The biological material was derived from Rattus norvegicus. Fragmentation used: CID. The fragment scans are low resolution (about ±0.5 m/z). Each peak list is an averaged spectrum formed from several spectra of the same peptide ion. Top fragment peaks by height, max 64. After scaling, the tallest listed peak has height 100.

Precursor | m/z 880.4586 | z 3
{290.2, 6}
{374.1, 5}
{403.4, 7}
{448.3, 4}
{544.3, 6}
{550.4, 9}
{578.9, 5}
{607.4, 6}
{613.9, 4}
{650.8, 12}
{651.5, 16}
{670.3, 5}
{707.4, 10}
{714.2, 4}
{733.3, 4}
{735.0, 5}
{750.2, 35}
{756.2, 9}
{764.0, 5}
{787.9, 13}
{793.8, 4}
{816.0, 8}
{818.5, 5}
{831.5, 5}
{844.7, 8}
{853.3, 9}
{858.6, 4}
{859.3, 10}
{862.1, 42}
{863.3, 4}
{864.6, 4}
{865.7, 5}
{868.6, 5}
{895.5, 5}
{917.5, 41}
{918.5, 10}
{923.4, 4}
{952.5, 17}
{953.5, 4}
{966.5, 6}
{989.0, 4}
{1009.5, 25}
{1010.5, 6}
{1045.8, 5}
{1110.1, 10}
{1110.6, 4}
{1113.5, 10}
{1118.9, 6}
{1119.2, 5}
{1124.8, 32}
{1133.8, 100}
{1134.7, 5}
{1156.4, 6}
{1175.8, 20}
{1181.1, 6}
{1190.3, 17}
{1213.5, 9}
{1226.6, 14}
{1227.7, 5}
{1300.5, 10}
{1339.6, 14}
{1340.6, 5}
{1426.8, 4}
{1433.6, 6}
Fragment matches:
ion	m/z
y2 +DR	290.2
y3 +I	403.4
y7	895.5
y7++	448.3
y8 +G	952.5
y9 +G	1009.5
y10 +M[Oxidation]	1156.4
y10++	578.9
y11 +G	1213.5
y11++	607.4
y12 +S	1300.5
y12++	650.8
y13++ +L	707.4
y14++ +I	764.0
y16++ +PV	862.1
y21++	1133.8
y22++ +L	1190.3
b3 +FIL	374.1
b7	818.5
b8 +V	917.5
b10 +PV	1113.5
b11 +I	1226.6
b12 +L	1339.6
b12++	670.3
b13 +S	1426.8
b15++ +GM[Oxidation]	816.0
b16++ +G	844.7
b20++	1045.8
b21++ +F	1119.2
b22++ +I	1175.8
y21-H2O++	1124.8
y22-H2O++	1181.1
b21-H2O++	1110.1
y4 or b5-H2O	550.4
y16-H2O++ or y16-NH3++	853.3
b8 13C	918.5
y8 13C	953.5
y9 13C	1010.5
b11 13C	1227.7
b12 13C	1340.6
Call: FILPPSYVPVILSGM[Oxidation]GGPM[Oxidation]TFIDR
Assignment confidence: near certain
Modified residues: oxidation on M15 and oxidation on M19; Molecular formula: C123H191N27O33S2; Share of listed intensity explained: 75%; Cleavages seen: 15 of 23; Residues the ladder does not order: F1-I2, P4-Y7, P9-V10, P18-T20, D23-R24